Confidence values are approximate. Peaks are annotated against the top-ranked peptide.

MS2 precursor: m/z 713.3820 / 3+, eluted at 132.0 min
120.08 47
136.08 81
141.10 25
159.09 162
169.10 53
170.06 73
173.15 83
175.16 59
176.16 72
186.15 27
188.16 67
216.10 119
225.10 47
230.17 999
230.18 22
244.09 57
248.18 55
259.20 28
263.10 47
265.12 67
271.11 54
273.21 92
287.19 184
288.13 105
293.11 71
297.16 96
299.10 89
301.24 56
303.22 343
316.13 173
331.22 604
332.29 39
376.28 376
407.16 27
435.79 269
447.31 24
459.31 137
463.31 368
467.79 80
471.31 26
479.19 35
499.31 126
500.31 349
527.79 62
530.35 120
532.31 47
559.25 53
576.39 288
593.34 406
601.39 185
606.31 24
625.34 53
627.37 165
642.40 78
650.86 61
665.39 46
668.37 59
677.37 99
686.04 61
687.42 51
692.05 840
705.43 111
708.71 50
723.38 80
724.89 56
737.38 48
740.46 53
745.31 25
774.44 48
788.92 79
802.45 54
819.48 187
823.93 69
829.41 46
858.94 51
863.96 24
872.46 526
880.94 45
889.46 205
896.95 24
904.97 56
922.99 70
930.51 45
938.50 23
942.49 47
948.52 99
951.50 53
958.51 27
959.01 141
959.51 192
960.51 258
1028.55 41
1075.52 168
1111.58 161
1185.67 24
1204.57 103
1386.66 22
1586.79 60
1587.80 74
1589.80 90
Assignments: 376.28 = y1 +K[+229.1629], 665.39 = y4 +AAM[+15.9949], 467.79 = y6^2 +LR, 532.31 = y7^2 +E, 625.34 = y9^2 +AD, 331.22 = b1 +[+229.1629]-T, 499.31 = b3 +PA, 627.37 = b4 +Q, 774.44 = b5 +F, 889.46 = b6 +D, 1075.52 = b8 +AD, 1204.57 = b9 +E, 737.38 = b11^2 +LR, 459.31 = y2-CH4SO, 530.35 = y3-CH4SO, 601.39 = y4-CH4SO, 435.79 = y6-CH4SO^2, 500.31 = y7-CH4SO^2, 1185.67 = y9-CH4SO, 593.34 = y9-CH4SO^2, 942.49 = b7-H2O, 303.22 = a1, 471.31 = a3, 692.05 = prec-CH4SO^3, 297.16 = PAQ internal, 559.25 = PAQFD internal, 120.08 = imm. F, 230.17 = intact tag
Proposed sequence: [+229.1629]-TPAQFDADELRAAM[+15.9949]K[+229.1629], probability 0.99
Calculated mass: 2137.1243 Da
Matched intensity: 49%
Cleavages seen: 9 of 14
Protein: Annexin A1 (ANXA1, P04083)
Location: 114-128
Residues whose order the peaks leave open: P2-A3, A7-D8, L10-R11, A12-M14

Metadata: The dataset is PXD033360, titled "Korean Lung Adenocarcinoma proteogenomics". Derived from Homo sapiens. Sample conditions: material: lung tissue; clinical group: never-smoker lung adenocarcinoma without EGFR or ALK alteration; extract: tryptic peptides, high-pH reversed-phase fraction, global proteome; fraction: 10. Protease for the digest: trypsin. Mass spectrometer: Q Exactive. Fragmentation method: HCD.